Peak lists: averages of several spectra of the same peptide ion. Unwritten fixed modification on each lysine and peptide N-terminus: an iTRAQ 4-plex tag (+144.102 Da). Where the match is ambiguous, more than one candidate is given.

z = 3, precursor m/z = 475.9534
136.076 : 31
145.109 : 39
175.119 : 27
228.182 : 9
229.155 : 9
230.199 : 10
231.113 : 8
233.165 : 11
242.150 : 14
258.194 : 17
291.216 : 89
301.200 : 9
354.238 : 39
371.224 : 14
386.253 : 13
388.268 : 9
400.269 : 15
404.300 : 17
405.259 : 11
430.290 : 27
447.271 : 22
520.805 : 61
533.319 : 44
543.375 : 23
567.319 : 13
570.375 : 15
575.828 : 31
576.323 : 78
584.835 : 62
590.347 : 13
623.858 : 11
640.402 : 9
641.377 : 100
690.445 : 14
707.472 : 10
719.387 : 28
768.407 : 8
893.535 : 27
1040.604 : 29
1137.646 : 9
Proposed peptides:
  LQFGEFIRK, 99%
Modified residues: only the fixed ones
Calculated mass: 1424.8384 Da
Residues the ladder does not order: F6-R8
Peaks accounted for: {"y1": 291.216, "y4": 707.472, "y4^2+": 354.238, "y6": 893.535, "y6^2+": 447.271, "y7": 1040.604, "y7^2+": 520.805, "y8^2+": 584.835, "b1": 258.194, "b2": 386.253, "b3": 533.319, "b4": 590.347, "b5": 719.387, "y2-NH3": 430.290, "y3-NH3": 543.375, "y4-NH3": 690.445, "y8-H2O^2+": 575.828, "y8-NH3^2+": 576.323, "a1": 230.199, "cleaved tag": 145.109}

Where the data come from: Sample: Plasmodium falciparum. Fragment ions were generated by HCD.